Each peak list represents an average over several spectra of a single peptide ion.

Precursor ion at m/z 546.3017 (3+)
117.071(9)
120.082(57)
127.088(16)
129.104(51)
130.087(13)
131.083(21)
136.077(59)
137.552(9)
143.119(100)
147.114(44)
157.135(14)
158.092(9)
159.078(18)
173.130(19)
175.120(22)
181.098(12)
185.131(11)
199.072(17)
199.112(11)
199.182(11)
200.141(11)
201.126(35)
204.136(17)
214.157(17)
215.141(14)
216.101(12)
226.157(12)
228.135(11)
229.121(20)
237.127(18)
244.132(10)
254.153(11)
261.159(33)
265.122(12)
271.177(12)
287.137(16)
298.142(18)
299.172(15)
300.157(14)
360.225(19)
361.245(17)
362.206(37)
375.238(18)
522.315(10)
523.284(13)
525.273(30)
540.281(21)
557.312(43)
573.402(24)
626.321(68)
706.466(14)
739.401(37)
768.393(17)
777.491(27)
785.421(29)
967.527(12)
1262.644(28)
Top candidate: (carb)-KVSQALDILTYTNK [leaning]; alternatively K(carb)VSQALDILTYTNK [doubtful]
Same sequence; the site is what is uncertain.
Taxon: Escherichia coli
Peak identities under the best match: 127.088 b2-H2O^2, 129.104 y1-H2O, 130.087 y1-NH3, 131.083 y2^2, 136.077 Y immonium, 147.114 y1, 157.135 internal-AL-CO, 185.131 internal-AL, 201.126 internal-LD-CO, 215.141 internal-LT, 216.101 internal-SQ, 229.121 internal-LD, 237.127 internal-TY-CO, 244.132 y2-NH3, 254.153 b2-NH3, 261.159 y2, 265.122 internal-TY, 271.177 b2, 287.137 internal-SQA, 300.157 internal-ALD, 362.206 y3, 525.273 y4, 540.281 b5-NH3, 557.312 b5, 626.321 y5, 739.401 y6, 768.393 b7-NH3, 785.421 b7, 967.527 y8

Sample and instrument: The sample was sourced from Escherichia coli. The experiment used HCD for fragmentation.